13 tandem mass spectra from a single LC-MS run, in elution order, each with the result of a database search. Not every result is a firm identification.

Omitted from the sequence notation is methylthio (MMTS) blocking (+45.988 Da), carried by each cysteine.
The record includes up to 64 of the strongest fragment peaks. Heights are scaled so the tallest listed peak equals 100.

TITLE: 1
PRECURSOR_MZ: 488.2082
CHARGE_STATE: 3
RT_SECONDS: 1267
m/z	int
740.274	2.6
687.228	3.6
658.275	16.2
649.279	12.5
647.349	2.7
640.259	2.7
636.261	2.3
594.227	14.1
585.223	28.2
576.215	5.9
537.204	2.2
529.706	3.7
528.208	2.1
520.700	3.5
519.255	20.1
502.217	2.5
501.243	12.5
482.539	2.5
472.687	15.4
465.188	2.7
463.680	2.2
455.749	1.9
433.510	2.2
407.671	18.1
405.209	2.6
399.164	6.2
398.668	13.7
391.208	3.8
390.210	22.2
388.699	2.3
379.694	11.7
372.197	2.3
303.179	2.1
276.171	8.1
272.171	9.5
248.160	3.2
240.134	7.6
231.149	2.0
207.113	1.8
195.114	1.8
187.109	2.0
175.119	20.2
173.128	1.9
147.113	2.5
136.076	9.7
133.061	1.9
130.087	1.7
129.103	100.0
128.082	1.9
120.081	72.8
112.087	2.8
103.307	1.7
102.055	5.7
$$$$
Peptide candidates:
* FKEEDEKESQR, carrying a calcium ion in place of two protons (+37.947 Da) at an undetermined site (highly likely)
Annotated peaks:
102.055	imm. E
112.087	imm. R-NH3
120.081	imm. F
175.119	y1
276.171	b2
303.179	y2
372.197	y3-H2O
390.210	y3
398.668	y6-H2O^2
399.164	y6-NH3^2
405.209	b3
407.671	y6^2
463.680	b7-H2O^2
465.188	y7^2
472.687	b7^2
482.539	precursor-NH3^3
501.243	y4-H2O
502.217	y4-NH3
519.255	y4
520.700	y8-H2O^2
528.208	b8-H2O^2
529.706	y8^2
537.204	b8^2
585.223	y9-H2O^2
594.227	y9^2
647.349	y5
649.279	b5
658.275	y10^2

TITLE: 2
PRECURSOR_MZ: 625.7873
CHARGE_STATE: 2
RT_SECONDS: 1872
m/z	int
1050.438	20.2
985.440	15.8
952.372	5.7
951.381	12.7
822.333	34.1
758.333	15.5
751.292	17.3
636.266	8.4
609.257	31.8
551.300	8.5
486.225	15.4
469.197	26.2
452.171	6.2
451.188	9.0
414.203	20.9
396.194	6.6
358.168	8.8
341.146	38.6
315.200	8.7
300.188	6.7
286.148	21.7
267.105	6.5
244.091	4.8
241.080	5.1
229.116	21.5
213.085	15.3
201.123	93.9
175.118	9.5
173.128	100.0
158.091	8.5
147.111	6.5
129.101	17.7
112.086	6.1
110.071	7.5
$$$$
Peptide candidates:
* SIVEAN(+0.98)NNM(+15.99)NK (more likely than not)
* SIVEANNN(+0.98)M(+15.99)NK (less likely)
* SIVEANNNM(+15.99)N(+0.98)K (less likely)
* SIVEANN(+0.98)NM(+15.99)NK (less likely)
Annotated peaks (first sequence):
129.101	y1-H2O
147.111	y1
173.128	a2
201.123	b2
229.116	int(VE)
300.188	b3
636.266	y5
751.292	y6
758.333	y7-CH4SO
822.333	y7
951.381	y8
1050.438	y9

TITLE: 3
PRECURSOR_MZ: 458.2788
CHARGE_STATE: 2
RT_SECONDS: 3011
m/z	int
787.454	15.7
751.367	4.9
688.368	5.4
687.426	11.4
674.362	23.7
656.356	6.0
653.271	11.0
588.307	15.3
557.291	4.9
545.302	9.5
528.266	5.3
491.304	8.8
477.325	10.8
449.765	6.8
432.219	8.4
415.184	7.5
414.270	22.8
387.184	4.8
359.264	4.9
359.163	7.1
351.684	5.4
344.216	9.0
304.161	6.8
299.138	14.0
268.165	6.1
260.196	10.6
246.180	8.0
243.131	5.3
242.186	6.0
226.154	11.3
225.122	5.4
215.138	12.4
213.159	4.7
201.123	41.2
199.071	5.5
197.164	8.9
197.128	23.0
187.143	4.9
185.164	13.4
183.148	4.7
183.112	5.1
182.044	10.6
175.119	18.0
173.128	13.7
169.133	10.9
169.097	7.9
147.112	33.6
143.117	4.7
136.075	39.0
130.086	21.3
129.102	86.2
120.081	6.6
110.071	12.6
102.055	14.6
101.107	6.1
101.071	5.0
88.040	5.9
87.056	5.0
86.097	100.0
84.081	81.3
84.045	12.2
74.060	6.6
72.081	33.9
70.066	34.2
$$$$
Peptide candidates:
* KLAEDVLK (more likely than not)
Annotated peaks:
72.081	imm. V
84.045	imm. E-H2O
84.081	imm. K-NH3
86.097	imm. L/I
88.040	imm. D
101.107	a1
102.055	imm. E
129.102	y1-H2O
130.086	y1-NH3
147.112	y1
242.186	b2
260.196	y2
359.264	y3
415.184	int(AEDV)
449.765	precursor-NH3^2
557.291	b5
656.356	b6
787.454	y7

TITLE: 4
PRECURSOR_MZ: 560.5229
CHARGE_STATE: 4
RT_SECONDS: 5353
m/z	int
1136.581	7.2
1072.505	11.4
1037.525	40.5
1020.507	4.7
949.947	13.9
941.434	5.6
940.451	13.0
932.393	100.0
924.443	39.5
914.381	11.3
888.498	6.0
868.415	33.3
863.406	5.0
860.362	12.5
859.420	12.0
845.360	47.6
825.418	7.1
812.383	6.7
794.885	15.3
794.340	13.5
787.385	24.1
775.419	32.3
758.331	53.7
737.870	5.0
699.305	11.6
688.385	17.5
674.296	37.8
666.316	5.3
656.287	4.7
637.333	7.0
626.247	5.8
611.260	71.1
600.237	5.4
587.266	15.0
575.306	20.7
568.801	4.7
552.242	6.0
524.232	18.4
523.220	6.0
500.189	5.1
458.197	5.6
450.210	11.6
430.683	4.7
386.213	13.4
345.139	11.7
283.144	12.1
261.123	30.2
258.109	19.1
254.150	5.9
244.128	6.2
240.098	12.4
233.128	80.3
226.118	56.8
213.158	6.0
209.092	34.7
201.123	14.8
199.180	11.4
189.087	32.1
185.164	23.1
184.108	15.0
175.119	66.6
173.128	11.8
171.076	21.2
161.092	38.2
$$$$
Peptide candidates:
* DKPYFDAEHVIHISHGW(+31.99)R (highly likely)
Annotated peaks:
175.119	y1
226.118	b2-H2O
244.128	b2
450.210	y3
500.189	int(SHGW(+31.99))
523.220	int(PYFD)
552.242	b9^2
568.801	y9^2
587.266	y4
637.333	y10^2
656.287	y5-H2O
674.296	y5
787.385	y6
794.885	y13^2
859.420	y14-H2O^2
868.415	y14^2
924.443	y7
941.434	y15-NH3^2
949.947	y15^2
1020.507	y8-NH3
1037.525	y8
1136.581	y9

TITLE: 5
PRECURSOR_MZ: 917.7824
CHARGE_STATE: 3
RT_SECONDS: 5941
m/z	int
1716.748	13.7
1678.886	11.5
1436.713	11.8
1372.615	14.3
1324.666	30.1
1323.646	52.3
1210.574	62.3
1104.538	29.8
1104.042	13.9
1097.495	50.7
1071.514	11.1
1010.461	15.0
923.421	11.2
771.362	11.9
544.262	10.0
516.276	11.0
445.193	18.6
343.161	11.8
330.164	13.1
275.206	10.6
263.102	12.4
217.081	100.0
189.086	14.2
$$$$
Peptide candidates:
* SELDVGNTNAANQIILSSSSSEEEKK selected as M+1 (highly likely)
Annotated peaks:
189.086	a2
217.081	b2
275.206	y2
330.164	b3
445.193	b4
544.262	b5
923.421	y8
1010.461	y9
1097.495	y10
1104.042	y21^2
1104.538	y21^2 iso1
1210.574	y11
1323.646	y12

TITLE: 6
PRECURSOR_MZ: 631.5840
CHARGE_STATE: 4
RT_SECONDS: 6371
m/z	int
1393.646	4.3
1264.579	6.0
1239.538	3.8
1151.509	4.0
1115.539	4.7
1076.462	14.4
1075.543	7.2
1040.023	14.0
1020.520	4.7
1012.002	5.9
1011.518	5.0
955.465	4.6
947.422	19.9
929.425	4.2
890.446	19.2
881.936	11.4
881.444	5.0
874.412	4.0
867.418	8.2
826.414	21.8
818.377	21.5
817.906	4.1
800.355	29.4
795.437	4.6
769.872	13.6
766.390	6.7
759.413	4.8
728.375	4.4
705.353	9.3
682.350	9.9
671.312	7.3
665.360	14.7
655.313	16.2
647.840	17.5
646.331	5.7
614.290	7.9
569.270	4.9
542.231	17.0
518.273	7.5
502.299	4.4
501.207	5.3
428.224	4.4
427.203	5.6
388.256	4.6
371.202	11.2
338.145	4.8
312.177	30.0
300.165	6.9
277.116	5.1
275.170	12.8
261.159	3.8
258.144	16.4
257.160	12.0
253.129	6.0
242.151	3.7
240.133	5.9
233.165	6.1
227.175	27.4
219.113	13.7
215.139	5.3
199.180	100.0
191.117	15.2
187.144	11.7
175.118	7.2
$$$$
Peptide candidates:
* LIFAGK(+114.03)QLEDGRTLSDYNIQK (highly likely)
Annotated peaks:
187.144	int(TL-CO)
191.117	int(FA-CO)
199.180	a2
215.139	int(TL)
219.113	int(FA)
227.175	b2
233.165	int(IF-CO)
242.151	int(QL)
257.160	y2-H2O
258.144	y2-NH3
261.159	int(IF)
275.170	y2
388.256	y3
502.299	b5
647.840	y11^2
665.360	y5
705.353	y12^2
766.390	y19^3
769.872	y13^2
817.906	y14-NH3^2
826.414	y14^2
867.418	y7
881.444	y15-H2O^2
881.936	y15-NH3^2
890.446	y15^2
1011.518	b17^2
1040.023	y17^2
1075.543	y18^2

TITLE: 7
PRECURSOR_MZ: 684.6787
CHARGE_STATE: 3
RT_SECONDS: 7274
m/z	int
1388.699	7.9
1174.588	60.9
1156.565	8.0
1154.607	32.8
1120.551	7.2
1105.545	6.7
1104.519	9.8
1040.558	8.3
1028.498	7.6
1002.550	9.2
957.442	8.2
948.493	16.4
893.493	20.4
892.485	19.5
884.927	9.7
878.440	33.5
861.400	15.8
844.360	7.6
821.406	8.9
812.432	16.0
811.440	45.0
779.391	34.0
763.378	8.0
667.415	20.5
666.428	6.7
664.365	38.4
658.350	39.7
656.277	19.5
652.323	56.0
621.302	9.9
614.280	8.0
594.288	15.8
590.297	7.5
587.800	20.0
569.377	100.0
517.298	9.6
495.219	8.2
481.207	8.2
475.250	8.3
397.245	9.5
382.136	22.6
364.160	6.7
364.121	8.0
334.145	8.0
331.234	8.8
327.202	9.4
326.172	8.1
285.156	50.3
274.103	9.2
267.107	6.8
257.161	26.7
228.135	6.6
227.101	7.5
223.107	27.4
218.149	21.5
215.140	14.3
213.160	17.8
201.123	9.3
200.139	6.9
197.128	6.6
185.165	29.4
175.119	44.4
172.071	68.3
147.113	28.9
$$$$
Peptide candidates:
* GNIIEHDVPEHFFGELAK (almost certain)
Annotated peaks:
147.113	y1
172.071	b2
197.128	int(VP)
200.139	y2-H2O
201.123	y2-NH3
218.149	y2
227.101	int(PE)
228.135	int(NI)
257.161	a3
267.107	int(EH)
285.156	b3
326.172	int(VPE)
331.234	y3
364.160	int(PEH)
382.136	int(EHD)
481.207	int(EHDV)
495.219	int(IEHD)
517.298	y5
587.800	y10^2
621.302	b11^2
664.365	y6
763.378	y13^2
811.440	y7
861.400	b15^2
878.440	b8
948.493	y8
1104.519	b10
1156.565	y10-H2O
1174.588	y10
1388.699	y12

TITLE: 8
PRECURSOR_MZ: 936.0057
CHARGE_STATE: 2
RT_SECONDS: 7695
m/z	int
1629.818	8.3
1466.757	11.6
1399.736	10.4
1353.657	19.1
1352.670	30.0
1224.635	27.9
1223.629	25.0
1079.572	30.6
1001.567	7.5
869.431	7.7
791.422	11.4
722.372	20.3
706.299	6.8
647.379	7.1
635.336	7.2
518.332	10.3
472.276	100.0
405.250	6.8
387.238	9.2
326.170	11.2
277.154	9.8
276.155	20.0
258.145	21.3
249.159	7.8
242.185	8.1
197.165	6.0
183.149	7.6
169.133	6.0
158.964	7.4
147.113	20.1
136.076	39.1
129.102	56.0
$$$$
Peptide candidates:
* KLYLEGSPIFSYPVEK selected as M+1 (almost certain)
Annotated peaks:
129.102	y1-H2O
136.076	imm. Y
147.113	y1
242.185	b2
249.159	int(LY-CO)
258.145	y2-H2O
276.155	y2
277.154	int(LY)
326.170	int(PVE)
387.238	b3-H2O
405.250	b3
472.276	y4
518.332	b4
635.336	y5
647.379	b5
722.372	y6
791.422	b7
869.431	y7
1001.567	b9
1079.572	y9
1223.629	y11
1224.635	y11 iso1
1352.670	y12

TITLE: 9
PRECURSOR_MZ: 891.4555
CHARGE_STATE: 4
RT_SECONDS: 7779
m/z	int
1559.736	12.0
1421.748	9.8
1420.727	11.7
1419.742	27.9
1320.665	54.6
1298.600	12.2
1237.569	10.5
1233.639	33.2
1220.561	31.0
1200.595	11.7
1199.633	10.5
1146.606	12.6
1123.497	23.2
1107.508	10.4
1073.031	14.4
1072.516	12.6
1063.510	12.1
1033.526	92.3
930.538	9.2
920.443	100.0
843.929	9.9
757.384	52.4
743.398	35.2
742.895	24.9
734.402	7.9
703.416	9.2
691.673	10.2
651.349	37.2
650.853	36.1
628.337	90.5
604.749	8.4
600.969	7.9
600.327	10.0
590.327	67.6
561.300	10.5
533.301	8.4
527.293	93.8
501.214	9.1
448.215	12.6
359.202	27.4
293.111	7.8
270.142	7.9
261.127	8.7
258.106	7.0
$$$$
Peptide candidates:
* HATRPPLPTLDTPSW(+15.99)NANSAVSSIIYETPAPSR (more likely than not)
Annotated peaks:
270.142	int(TPA)
293.111	int(YE)
359.202	y3
527.293	y5
600.327	b11^2
600.969	b16^3
628.337	y6
650.853	b12^2
651.349	b12^2 iso1
691.673	b19^3
742.895	b14^2
743.398	b14^2 iso1
757.384	y7
843.929	b15^2
920.443	y8
1033.526	y9
1063.510	b20-H2O^2
1072.516	b20^2
1146.606	y10
1233.639	y11
1320.665	y12
1419.742	y13

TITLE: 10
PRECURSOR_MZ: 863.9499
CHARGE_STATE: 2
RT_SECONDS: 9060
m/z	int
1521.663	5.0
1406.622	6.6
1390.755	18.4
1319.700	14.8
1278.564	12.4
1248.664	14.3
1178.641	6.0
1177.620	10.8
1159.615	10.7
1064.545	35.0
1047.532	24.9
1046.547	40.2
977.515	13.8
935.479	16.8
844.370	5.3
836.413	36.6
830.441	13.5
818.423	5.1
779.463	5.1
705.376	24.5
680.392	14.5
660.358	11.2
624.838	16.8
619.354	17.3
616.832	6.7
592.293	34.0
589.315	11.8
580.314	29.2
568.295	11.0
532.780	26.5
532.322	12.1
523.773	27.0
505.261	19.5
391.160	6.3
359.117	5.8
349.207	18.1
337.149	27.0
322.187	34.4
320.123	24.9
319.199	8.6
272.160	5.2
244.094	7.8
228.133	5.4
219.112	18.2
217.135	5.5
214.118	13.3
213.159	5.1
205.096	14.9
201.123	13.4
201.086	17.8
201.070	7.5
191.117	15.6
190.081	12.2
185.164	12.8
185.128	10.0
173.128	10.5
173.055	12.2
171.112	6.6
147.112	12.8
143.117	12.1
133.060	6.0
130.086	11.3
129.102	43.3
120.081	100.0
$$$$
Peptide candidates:
* ALHPISPNFSIAAAFGN (almost certain)
Annotated peaks:
120.081	imm. F
133.060	y1
173.055	y2-NH3
173.128	int(IS-CO)
185.128	b2
190.081	y2
191.117	int(AF-CO)
201.123	int(IS)
205.096	int(FG)
214.118	int(AAA)
219.112	int(AF)
272.160	int(SIA)
320.123	y3-NH3
322.187	b3
337.149	y3
391.160	y4-NH3
523.773	b10-H2O^2
532.322	b5
532.780	b10^2
580.314	b11-H2O^2
589.315	b11^2
619.354	b6
624.838	b12^2
660.358	b13^2
830.441	b8
977.515	b9
1046.547	b10-H2O
1047.532	b10-NH3
1064.545	b10
1159.615	b11-H2O
1177.620	b11
1248.664	b12
1319.700	b13
1390.755	b14

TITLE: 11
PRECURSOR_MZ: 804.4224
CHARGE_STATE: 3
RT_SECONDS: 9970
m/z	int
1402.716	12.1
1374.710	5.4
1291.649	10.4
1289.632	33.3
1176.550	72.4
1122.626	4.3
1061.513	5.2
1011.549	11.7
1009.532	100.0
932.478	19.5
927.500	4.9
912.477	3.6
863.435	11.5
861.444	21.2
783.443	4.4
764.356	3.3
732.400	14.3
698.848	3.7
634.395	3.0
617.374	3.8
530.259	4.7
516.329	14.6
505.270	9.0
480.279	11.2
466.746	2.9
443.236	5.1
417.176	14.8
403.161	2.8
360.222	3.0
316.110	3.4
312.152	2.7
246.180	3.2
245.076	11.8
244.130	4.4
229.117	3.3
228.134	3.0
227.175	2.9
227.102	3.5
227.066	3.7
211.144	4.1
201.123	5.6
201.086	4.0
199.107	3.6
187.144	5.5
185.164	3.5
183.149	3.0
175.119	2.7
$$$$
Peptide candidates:
* RVFITDEAEDLIPEW(+3.99)LSFVK (highly likely)
Annotated peaks:
183.149	int(IP-CO)
199.107	int(PE-CO)
201.086	int(EA)
201.123	int(LS)
211.144	int(IP)
227.066	int(DE-H2O)
227.102	int(PE)
227.175	int(LI)
229.117	int(DL)
245.076	int(DE)
246.180	y2
316.110	int(DEA)
417.176	int(PEW(+3.99))
466.746	b8^2
480.279	y4
505.270	y8^2
516.329	b4
530.259	int(IPEW(+3.99))
617.374	b5
732.400	b6
764.356	int(PEW(+3.99)LSF)
783.443	y6
861.444	b7
912.477	y7
932.478	b8
1009.532	y8
1061.513	b9
1176.550	b10
1289.632	b11
1402.716	b12

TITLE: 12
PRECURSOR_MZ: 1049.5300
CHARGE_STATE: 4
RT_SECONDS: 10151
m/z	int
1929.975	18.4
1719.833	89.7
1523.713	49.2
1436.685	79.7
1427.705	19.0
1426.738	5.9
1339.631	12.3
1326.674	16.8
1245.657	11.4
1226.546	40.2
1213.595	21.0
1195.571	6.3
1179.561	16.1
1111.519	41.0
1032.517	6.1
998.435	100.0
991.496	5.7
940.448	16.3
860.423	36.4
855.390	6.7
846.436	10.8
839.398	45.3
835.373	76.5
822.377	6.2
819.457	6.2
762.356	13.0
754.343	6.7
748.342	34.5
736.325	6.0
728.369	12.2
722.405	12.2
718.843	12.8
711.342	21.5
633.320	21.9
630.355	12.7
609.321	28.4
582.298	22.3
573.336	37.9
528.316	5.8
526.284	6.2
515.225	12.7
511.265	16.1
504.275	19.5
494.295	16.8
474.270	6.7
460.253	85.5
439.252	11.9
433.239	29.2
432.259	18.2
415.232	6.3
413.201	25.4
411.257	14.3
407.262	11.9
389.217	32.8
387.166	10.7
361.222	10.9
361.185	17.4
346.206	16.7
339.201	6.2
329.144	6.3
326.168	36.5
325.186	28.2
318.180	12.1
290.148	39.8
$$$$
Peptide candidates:
* AAFVAIGN(+0.98)TYGFLTPNLWAEQPLPVSPLDIYSDEASAQK (highly likely)
Annotated peaks:
290.148	b3
318.180	int(AFV)
325.186	int(PNL)
326.168	int(PLD)
329.144	int(AEQ)
339.201	int(QPL)
346.206	y3
361.222	a4
387.166	int(WAE)
389.217	b4
407.262	int(PLPV)
413.201	int(SPLD)
415.232	y4-H2O
432.259	a5
433.239	y4
439.252	int(PLDI)
460.253	b5
494.295	int(PLPVS)
504.275	y5
511.265	int(PNLW)
515.225	int(WAEQ)
573.336	b6
582.298	int(PNLWA)
609.321	int(PVSPLD)
630.355	b7
633.320	y6
711.342	int(PNLWAE)
718.843	y13^2
748.342	y7
762.356	y14^2
835.373	y8
846.436	b9
860.423	y16^2
998.435	y9
1111.519	y10
1195.571	b12-H2O
1226.546	y11
1326.674	b13
1339.631	y12
1427.705	b14
1436.685	y13
1523.713	y14
1719.833	y16
1929.975	y18

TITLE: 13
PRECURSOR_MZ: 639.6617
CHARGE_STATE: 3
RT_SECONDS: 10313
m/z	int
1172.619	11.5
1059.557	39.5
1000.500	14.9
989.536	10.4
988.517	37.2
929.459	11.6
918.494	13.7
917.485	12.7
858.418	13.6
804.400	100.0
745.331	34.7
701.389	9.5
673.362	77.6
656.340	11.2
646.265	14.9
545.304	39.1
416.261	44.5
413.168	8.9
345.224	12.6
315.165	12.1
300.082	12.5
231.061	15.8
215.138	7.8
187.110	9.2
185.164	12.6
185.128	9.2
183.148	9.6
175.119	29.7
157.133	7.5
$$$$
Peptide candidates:
* N(+0.98)DSLSGAVIAAIMQEAGLR (almost certain)
Annotated peaks:
157.133	int(IA-CO)
175.119	y1
185.128	int(IA)
231.061	b2
300.082	b3-H2O
315.165	int(SGAV)
345.224	y3
413.168	b4-H2O
416.261	y4
545.304	y5
646.265	b7
656.340	y6-NH3
673.362	y6
745.331	b8
804.400	y7
858.418	b9
917.485	y8
918.494	y8 iso1
929.459	b10
988.517	y9
1000.500	b11
1059.557	y10

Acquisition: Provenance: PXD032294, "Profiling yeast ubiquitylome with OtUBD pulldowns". Organism: Saccharomyces cerevisiae. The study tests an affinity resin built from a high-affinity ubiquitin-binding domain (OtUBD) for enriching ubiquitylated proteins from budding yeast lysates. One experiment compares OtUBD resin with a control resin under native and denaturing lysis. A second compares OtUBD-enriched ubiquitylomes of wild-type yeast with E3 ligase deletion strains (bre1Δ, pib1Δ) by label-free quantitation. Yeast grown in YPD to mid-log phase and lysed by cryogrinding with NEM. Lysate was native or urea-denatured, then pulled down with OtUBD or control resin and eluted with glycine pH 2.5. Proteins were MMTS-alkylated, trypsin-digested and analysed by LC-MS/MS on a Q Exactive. Recorded for this sample: material: whole cell lysate, affinity pulldown eluate; medium: YPD; time: mid-exponential phase. Protease: trypsin. What were the spectra measured on? Q Exactive.